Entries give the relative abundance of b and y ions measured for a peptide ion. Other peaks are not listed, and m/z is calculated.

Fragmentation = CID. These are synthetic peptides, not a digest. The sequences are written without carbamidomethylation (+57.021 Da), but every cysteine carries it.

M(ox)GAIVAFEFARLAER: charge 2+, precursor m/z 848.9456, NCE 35
276.101 (18) b3
304.162 (9) y2
375.199 (15) y3
389.185 (16) b4
431.748 (17) y7^2+
488.254 (76) b5
488.283 (76) y4
496.270 (9) y8^2+
559.291 (13) b6
569.804 (11) y9^2+
605.308 (23) b11^2+
605.322 (23) y10^2+
644.384 (8) y5
654.857 (35) y11^2+
661.850 (2) b12^2+
697.368 (3) b13^2+
706.359 (23) b7
711.399 (20) y12^2+
715.421 (6) y6
746.917 (44) y13^2+
761.890 (4) b14^2+
775.428 (49) y14^2+
835.402 (16) b8
862.489 (79) y7
982.470 (10) b9
991.532 (11) y8
1053.507 (10) b10
1138.600 (16) y9
1209.609 (49) b11
1209.637 (49) y10
1308.706 (11) y11
1322.693 (7) b12
1393.730 (18) b13
1421.790 (4) y12
1492.827 (1) y13
1522.772 (100) b14

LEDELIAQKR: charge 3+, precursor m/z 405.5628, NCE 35
152.111 (1) y2^2+
175.119 (1) y1
216.140 (1) y3^2+
243.134 (12) b2
251.658 (1) y4^2+
303.214 (1) y2
308.200 (1) y5^2+
358.161 (1) b3
364.742 (3) y6^2+
429.264 (4) y7^2+
431.272 (1) y3
486.777 (100) y8^2+
487.203 (100) b4
502.310 (3) y4
520.785 (1) b9^2+
551.299 (27) y9^2+
600.288 (1) b5
615.394 (1) y5
713.372 (1) b6
728.478 (1) y6
784.409 (1) b7
912.467 (1) b8

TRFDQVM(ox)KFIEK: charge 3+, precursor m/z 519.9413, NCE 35
147.113 (3) y1
195.123 (3) y3^2+
203.116 (1) b3^2+
258.156 (37) b2
260.629 (5) b4^2+
268.658 (1) y4^2+
276.155 (17) y2
324.659 (14) b5^2+
332.705 (3) y5^2+
374.193 (20) b6^2+
389.239 (20) y3
405.224 (14) b3
406.223 (30) y6^2+
455.757 (19) y7^2+
511.758 (74) b8^2+
520.251 (2) b4
536.308 (53) y4
577.300 (15) y9^2+
585.292 (33) b9^2+
641.834 (27) b10^2+
648.310 (100) b5
650.834 (19) y10^2+
664.403 (49) y5
706.356 (82) b11^2+
747.378 (94) b6
811.438 (43) y6
894.414 (36) b7
910.507 (6) y7
1022.509 (4) b8
1038.565 (1) y8
1153.592 (1) y9
1169.577 (1) b9
1282.661 (1) b10